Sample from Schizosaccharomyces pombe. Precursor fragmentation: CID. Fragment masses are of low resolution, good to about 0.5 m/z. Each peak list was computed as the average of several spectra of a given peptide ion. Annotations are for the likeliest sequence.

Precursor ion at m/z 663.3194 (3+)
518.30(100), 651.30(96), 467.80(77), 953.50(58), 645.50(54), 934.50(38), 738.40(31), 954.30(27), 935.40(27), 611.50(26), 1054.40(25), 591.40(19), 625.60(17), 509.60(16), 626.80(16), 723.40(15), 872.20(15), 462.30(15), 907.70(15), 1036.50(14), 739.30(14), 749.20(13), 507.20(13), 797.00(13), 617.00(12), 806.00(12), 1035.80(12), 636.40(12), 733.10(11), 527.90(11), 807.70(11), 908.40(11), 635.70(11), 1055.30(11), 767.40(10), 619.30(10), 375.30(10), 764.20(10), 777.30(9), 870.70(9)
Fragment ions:
375.30: y3
462.30: y4
591.40: y5
738.40: y6
934.50: y8
467.80: y8++
518.30: y9++
611.50: y10++
806.00: y13++
767.40: b6
953.50: b7
1054.40: b8
527.90: b8++
764.20: b12++
807.70: b13++
872.20: b14++
907.70: b15++
507.20: b4-H2O
636.40: b5-H2O
1036.50: b8-H2O
617.00: b10-H2O++
739.30: y6 isotope
935.40: y8 isotope
1055.30: b8 isotope
Hits:
- ETFFELWTPVFESEAR [99%]
Bonds covered: 10 of 15
From protein: Zuotin (zuo1, Q9Y7I8)
Protein positions: 181-196
Protein's organism: Schizosaccharomyces pombe